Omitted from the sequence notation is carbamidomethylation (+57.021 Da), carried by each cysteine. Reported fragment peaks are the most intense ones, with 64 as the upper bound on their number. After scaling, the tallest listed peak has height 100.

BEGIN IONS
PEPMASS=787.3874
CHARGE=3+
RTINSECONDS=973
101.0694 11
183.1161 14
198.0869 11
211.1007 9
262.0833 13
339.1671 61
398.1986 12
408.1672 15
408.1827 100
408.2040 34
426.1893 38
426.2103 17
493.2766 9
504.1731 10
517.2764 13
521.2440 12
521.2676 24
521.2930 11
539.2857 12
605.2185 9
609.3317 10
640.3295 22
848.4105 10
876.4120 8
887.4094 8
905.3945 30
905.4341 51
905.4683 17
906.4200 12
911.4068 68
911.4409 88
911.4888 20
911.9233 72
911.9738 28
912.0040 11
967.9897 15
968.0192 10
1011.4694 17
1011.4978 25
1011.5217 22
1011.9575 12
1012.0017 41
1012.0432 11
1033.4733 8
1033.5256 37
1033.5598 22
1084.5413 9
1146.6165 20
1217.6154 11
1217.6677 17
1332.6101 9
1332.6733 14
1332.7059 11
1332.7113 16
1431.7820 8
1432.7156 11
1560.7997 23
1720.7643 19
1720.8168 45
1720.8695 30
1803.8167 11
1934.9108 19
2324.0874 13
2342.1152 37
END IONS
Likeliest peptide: [-17.0265]-QVQSLTCEVDALKGTNESLER 0.99
Modified residues: cyclisation to pyroglutamate on the N-terminus; Chemical formula: C97H162N28O38S; Monoisotopic mass: 2359.1326 Da; Precursor mass error: +3.3 ppm; Matched intensity: 51%; Protein: Vimentin (VIM, P08670)
Assigned peaks: {"183.1161": "a2", "339.1671": "b3", "408.1827": "b4-H2O", "517.2764": "y9++", "521.2676": "b5-H2O", "539.2857": "b5", "609.3317": "y11++", "640.3295": "b6", "848.4105": "y7", "887.4094": "y8-H2O", "905.4341": "y8", "911.4068": "b8-H2O", "911.4409": "y16++", "967.9897": "y17++", "1011.4978": "y18++", "1012.0017": "y18++ isotope", "1033.5256": "y9", "1146.6165": "y10", "1217.6677": "y11", "1332.6733": "y12", "1560.7997": "y14", "1720.8168": "y15", "1934.9108": "y17"}

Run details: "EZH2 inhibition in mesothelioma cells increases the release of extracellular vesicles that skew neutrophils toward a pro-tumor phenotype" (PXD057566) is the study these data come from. The sample was taken from Homo sapiens. The study asks how the EZH2 inhibitor tazemetostat (EPZ-6438) changes the proteome of BAP1- and CDKN2A-proficient pleural mesothelioma cells grown as spheroids, and the cargo of their extracellular vesicles. Spheroids were cultured for 72 h with or without 10 µM EPZ-6438, and cell lysates and vesicles isolated by tangential flow filtration were compared by label-free proteomics. Recorded for this sample: strain: MSTO-211H; health: malignant pleural mesothelioma; material: spheroid cell lysate; treatment: EPZ-6438 (tazemetostat); dose: 10 µM; time: 72 h; setting: multicellular spheroids; method: micro-LC C18, TripleTOF 5600+, positive mode. Enzyme: trypsin.